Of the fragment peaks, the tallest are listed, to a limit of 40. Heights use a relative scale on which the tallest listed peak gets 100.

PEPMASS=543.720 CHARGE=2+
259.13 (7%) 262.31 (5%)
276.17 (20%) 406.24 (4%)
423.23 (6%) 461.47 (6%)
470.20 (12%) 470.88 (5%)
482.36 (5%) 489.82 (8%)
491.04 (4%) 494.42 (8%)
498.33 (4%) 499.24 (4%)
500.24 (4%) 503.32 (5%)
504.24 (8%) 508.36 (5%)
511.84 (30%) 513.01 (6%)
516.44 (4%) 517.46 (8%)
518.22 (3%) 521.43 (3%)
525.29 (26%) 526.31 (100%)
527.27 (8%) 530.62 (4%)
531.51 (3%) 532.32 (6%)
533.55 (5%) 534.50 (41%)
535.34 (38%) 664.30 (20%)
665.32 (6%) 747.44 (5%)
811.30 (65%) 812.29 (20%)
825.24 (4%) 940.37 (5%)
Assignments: 262.31: y2, 504.24: y4, 664.30: y5, 811.30: y6, 470.20: y7^2, 276.17: b2, 423.23: b3, 825.24: b6, 940.37: b7, 259.13: b2-NH3, 534.50: p-H2O^2, 665.32: y5 M+1, 812.29: y6 M+1
Potential peptides:
1. FQM[Oxidation]C[Carbamidomethyl]NQDK: near certain, 99%
Elemental formula: C43H67N13O16S2 | Theoretical neutral mass: 1085.4270 Da | Intensity explained: 41% | Bond coverage: 6 of 7 | Residues the ladder does not order: N5-Q6

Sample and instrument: In terms of species, the sample is from Magallana gigas. Sample conditions: material: gill mitochondria; extract: phosphoprotein-enriched mitochondrial proteins. Enzyme used for proteolysis: trypsin. Fragments were measured at unit resolution, so match them within 0.5 m/z.